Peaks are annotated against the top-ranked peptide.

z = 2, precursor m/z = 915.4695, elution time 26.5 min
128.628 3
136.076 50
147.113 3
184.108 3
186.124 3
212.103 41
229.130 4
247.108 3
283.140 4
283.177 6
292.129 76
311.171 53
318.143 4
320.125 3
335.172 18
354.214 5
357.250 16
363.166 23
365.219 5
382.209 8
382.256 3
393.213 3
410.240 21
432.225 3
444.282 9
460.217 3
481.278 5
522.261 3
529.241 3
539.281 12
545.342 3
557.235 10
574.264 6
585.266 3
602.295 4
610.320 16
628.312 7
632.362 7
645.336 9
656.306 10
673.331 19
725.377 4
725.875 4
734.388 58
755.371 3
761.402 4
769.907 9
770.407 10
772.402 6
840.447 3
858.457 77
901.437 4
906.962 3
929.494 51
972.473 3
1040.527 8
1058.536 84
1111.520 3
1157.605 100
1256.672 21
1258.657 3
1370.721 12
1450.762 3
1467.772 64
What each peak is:
147.11  y1
357.25  y3
444.28  y4
632.36  y6
761.40  y7
858.46  y8
929.49  y9
1058.54  y10
1157.61  y11
1256.67  y12
1370.72  y13
1467.77  y14
734.39  y14^2+
769.91  y15^2+
292.13  b3
363.17  b4
460.22  b5
574.26  b6
673.33  b7
772.40  b8
901.44  b9
972.47  b10
840.45  y8-18
1040.53  y10-18
725.38  y14-18^2+
725.88  y14-17^2+
557.24  b6-17
656.31  b7-17
755.37  b8-17
335.17  a4
432.23  a5
645.34  a7
906.96  p-17^2+
184.11  internal PN-28
212.10  internal PN
283.14  internal APN
311.17  internal PNV
382.21  internal APNV
410.24  internal PNVV
539.28  internal PNVVE
610.32  internal PNVVEA
136.08  imm(Y)
770.41  y15^2+ 13C
Best candidate: AGYAPNVVEAPESTSPLK (prob. 99%)
Modifications: none; Elemental formula: C81H128N20O28; Theoretical neutral mass: 1828.9207 Da; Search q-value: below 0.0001; From protein: Electron transfer flavoprotein alpha subunit (Celly_1954, F0RD75); Species: Cellulophaga lytica; Precursor neutral mass: 1828.924 Da

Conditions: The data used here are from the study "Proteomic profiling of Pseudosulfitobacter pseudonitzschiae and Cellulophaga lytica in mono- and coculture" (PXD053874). The study covers Cellulophaga lytica and Pseudosulfitobacter pseudonitzschiae. The sample: material: cells from agar colonies; medium: RMAR agar (1.2% agar). The proteins were cleaved with trypsin. Spectra were acquired by HCD fragmentation; the instrument was Orbitrap Exploris 480.